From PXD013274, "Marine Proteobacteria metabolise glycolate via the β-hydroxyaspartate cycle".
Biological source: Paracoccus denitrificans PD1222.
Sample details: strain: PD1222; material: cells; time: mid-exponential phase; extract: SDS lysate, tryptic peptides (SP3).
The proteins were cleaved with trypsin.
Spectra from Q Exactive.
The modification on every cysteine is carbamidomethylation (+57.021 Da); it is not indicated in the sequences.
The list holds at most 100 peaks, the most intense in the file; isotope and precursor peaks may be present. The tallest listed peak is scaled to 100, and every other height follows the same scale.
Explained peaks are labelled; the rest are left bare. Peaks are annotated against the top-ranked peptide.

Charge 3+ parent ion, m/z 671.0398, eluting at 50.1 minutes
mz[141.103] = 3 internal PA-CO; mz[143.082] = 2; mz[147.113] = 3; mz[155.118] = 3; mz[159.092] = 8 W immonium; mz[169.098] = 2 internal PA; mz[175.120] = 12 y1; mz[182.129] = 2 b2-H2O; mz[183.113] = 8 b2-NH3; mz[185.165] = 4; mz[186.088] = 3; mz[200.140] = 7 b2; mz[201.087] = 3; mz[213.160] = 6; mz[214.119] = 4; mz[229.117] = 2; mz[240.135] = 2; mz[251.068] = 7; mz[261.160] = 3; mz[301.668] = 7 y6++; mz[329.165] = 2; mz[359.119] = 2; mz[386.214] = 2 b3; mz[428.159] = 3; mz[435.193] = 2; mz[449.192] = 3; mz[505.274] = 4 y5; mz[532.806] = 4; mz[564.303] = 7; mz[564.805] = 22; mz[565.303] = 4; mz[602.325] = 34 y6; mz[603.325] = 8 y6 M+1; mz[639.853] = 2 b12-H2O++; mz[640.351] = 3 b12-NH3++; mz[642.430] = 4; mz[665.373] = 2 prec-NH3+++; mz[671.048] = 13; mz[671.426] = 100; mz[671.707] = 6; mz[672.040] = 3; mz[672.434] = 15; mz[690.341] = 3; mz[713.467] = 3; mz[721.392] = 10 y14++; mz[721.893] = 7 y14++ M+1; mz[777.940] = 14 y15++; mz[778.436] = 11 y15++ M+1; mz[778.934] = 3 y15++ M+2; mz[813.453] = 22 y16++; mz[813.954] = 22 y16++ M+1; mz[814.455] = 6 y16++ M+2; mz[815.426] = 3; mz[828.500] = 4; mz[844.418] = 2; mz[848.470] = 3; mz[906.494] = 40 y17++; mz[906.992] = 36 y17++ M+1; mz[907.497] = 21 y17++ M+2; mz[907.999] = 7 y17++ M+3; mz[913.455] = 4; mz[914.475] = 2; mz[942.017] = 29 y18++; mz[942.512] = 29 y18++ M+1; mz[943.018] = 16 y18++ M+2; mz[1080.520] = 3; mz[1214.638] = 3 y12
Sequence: KAWALARPETATLPATTGR
ID confidence: 0.99
Molecular formula: C89H147N27O26 | Calculated mass: 2010.1011 Da | Precursor mass error: -1.7 ppm | Matched intensity: 59% | Cleavages seen: 9 of 18 | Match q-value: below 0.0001 | Protein match: Adenine DNA glycosylase (Pden_2097, A1B3U5) | Protein's organism: Paracoccus denitrificans | Precursor neutral mass: 2010.098 Da | Residues the ladder does not order: A6-R7, P8-L13, A15-G18